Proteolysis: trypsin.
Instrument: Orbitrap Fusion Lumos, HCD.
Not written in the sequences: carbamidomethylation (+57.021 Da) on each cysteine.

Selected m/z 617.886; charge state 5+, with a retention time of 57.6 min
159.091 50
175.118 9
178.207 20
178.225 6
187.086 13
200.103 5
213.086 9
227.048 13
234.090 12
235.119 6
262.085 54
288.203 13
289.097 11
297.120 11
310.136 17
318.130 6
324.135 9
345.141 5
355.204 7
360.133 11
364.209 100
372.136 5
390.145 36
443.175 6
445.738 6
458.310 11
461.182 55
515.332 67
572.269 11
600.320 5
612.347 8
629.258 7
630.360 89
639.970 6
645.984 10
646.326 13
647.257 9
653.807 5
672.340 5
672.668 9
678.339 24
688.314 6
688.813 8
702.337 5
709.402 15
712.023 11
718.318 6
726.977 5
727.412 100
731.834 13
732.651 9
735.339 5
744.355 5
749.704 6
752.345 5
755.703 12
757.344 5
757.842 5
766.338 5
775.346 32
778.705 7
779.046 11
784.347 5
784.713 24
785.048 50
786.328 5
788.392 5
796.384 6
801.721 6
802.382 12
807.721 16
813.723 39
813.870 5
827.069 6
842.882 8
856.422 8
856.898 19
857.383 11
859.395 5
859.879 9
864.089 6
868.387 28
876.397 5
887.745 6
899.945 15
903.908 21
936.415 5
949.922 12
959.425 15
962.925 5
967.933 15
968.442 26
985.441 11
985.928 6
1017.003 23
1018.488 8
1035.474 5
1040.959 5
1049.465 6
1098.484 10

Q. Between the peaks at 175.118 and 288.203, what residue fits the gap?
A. Delta = 113.085; match: leucine or isoleucine (L/I) (residue mass 113.084).

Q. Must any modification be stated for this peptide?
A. Yes, as follows: deamidation on N22.

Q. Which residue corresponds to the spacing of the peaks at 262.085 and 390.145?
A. Taking the difference yields 128.060, in agreement with glutamine (Q), residue mass 128.059.

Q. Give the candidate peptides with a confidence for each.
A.
* TCQAWSSMTPHSHSRTPENYPN[+0.9840]GGLIR [confident, 99%]

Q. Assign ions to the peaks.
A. 159.091 is immonium W | 175.118 is y1 | 200.103 is int. QA | 213.086 is int. PN[+0.9840] | 234.090 is a2 | 235.119 is int. PH | 262.085 is b2 | 288.203 is y2 | 289.097 is int. CQ | 360.133 is int. CQA | 364.209 is y7++ | 372.136 is b3-H2O | 390.145 is b3 | 443.175 is b4-H2O | 445.738 is y8++ | 458.310 is y4 | 461.182 is b4 | 515.332 is y5 | 629.258 is b5-H2O | 630.360 is y6 | 645.984 is y17+++ | 647.257 is b5 | 678.339 is y18+++ | 712.023 is y19+++ | 727.412 is y7 | 732.651 is b19+++ | 755.703 is y20+++ | 784.713 is y21+++ | 785.048 is y21+++ 13C | 813.723 is y22+++ | 856.422 is y15++ | 899.945 is y16++ | 967.933 is b17-H2O++ | 968.442 is b17-H2O++ 13C | 1017.003 is y18++ | 1098.484 is b19++